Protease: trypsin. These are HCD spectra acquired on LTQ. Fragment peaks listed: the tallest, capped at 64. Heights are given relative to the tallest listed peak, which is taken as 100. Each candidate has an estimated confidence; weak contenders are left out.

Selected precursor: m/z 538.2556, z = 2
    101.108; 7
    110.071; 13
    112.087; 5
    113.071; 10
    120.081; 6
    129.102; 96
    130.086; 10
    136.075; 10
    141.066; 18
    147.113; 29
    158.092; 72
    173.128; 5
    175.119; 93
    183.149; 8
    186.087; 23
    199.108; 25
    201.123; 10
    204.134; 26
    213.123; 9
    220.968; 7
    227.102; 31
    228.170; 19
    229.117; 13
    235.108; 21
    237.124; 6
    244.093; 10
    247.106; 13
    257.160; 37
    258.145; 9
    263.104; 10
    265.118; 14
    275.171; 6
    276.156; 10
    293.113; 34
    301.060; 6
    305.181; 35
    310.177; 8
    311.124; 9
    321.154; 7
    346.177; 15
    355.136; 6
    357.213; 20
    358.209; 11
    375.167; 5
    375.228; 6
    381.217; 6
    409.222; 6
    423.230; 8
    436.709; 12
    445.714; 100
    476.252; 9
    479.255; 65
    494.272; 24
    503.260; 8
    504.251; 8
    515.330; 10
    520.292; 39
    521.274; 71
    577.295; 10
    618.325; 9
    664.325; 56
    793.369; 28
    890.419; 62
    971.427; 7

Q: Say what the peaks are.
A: 112.087 -> imm R-NH3; 158.092 -> a2; 175.119 -> y1; 186.087 -> b2; 436.709 -> y8-H2O(2+); 445.714 -> y8(2+); 577.295 -> y5; 664.325 -> y6; 793.369 -> y7; 890.419 -> y8

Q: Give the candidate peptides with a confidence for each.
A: NAPESTEATR, 0.99

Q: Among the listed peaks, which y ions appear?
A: y1, y5, y6, y7 and y8.